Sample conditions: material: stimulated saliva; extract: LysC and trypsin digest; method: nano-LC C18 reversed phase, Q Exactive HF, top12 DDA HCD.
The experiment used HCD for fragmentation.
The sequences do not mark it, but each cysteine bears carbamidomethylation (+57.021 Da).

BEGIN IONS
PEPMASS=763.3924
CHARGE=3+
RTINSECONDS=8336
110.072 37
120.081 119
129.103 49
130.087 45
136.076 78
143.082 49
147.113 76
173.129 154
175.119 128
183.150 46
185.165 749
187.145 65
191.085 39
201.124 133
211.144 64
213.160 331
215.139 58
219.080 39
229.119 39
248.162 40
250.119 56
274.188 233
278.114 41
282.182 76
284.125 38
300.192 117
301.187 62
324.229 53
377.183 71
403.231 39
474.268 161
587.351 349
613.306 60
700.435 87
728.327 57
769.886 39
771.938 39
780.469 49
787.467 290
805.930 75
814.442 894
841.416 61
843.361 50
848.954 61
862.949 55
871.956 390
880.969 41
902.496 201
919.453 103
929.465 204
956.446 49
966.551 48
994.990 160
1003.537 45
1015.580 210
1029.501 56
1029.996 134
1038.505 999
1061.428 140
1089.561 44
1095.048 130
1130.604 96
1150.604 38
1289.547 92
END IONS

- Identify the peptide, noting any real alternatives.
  {"VLSMDN[+0.9840]NRNLDLDSIIAEVR": 0.95}

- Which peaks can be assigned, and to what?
  175.119 y(1) | 274.188 y(2) | 403.231 y(3) | 474.268 y(4) | 587.351 y(5) | 700.435 y(6) | 787.467 y(7) | 902.496 y(8) | 1015.580 y(9) | 1130.604 y(10) | 814.442 y(14)^2+ | 871.956 y(15)^2+ | 929.465 y(16)^2+ | 994.990 y(17)^2+ | 1038.505 y(18)^2+ | 1095.048 y(19)^2+ | 213.160 b(2) | 300.192 b(3) | 805.930 y(14)-NH3^2+ | 862.949 y(15)-H2O^2+ | 1029.501 y(18)-H2O^2+ | 1029.996 y(18)-NH3^2+ | 282.182 b(3)-H2O | 185.165 a(2) | 173.129 int. LS-CO | 191.085 int. SM-CO | 201.124 int. LS | 219.080 int. SM | 229.119 int. LD